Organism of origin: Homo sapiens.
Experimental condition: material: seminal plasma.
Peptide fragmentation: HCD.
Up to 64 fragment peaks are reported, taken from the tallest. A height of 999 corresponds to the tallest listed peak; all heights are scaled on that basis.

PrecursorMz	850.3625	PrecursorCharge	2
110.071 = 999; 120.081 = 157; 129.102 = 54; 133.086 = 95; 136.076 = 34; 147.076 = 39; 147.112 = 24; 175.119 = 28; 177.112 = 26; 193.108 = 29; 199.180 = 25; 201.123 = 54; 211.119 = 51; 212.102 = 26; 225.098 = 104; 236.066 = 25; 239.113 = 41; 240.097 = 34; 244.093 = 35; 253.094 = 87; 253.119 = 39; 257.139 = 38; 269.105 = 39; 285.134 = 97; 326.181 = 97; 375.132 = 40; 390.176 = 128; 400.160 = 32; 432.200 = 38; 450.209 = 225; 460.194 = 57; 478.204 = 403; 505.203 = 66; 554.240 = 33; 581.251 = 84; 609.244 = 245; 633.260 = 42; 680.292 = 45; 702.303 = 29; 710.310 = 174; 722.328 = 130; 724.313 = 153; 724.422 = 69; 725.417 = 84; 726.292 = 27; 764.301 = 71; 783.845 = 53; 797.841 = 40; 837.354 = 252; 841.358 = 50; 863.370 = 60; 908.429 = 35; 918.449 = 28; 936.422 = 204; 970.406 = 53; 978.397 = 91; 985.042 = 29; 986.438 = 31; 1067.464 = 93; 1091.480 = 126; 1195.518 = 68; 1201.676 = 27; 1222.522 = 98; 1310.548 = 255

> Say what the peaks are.
253.119 is y2 +FS, 390.176 is y3 +H, 505.203 is y4 +D, 633.260 is y5 +Q, 764.301 is y6 +M, 863.370 is y7 +V, 978.397 is y8 +D, 1091.480 is y9 +L, 1222.522 is y10 +M, 680.292 is y11^2+ +H, 240.097 is b2 +[Gln->pyro-Glu]-QQ, 478.204 is b4 +TH, 609.244 is b5 +M, 722.328 is b6 +L, 837.354 is b7 +D, 936.422 is b8 +V, 1067.464 is b9 +M, 1195.518 is b10 +Q, 1310.548 is b11 +D, 724.313 is b12^2+ +H, 797.841 is b13^2+ +F, 460.194 is b4-H2O, 212.102 is a2, 450.209 is a4, 581.251 is a5, 908.429 is a8, 841.358 is prec-H2O^2+, 211.119 is TH-CO internal, 225.098 is DH-CO internal, 239.113 is TH internal, 244.093 is QD internal, 253.094 is DH internal, 257.139 is HF-CO internal, 269.105 is HM internal, 285.134 is HF internal, 375.132 is MQD internal, 400.160 is DHF internal, 110.071 is imm. H, 120.081 is imm. F

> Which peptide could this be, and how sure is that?
[Gln->pyro-Glu]-QQTHMLDVMQDHFS (very strong)